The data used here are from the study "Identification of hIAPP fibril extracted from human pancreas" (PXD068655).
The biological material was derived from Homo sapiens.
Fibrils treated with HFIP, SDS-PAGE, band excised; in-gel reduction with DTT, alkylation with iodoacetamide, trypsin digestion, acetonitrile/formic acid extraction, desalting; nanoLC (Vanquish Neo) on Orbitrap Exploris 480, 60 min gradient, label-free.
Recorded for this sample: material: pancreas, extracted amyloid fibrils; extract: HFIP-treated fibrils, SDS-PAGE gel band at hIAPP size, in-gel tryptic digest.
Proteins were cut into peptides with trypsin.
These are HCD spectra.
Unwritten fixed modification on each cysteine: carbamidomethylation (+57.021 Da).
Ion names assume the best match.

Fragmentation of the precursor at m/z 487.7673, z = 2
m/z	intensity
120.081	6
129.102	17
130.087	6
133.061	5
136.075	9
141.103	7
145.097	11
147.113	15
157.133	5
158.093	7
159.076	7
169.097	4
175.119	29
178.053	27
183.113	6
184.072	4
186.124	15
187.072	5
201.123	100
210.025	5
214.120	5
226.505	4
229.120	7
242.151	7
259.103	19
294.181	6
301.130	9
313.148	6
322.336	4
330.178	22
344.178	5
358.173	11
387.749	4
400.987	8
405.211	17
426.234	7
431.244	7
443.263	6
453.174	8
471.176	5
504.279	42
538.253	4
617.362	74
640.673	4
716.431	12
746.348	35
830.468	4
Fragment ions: {"175.12": "y1 +R", "405.21": "y3 +TE", "504.28": "y4 +V", "617.36": "y5 +I", "716.43": "y6 +V", "830.47": "y7 +N", "259.10": "b3 +GSN", "358.17": "b4 +V", "158.09": "y1-NH3", "330.18": "a4"}
Likeliest peptide: GSNVIVTER
How sure: 0.99
Lower-ranked matches: nothing close
Modifications: none; Elemental formula: C40H71N13O15; Calculated monoisotopic mass: 973.5193 Da; Bonds covered: 6 of 8; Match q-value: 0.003; Protein match: Desmoglein-1 (DSG1, Q02413); Species: Homo sapiens; Measured neutral mass: 973.520 Da; Specificity: one end was not made by the enzyme; Order taken from the database: G1-S2, T7-E8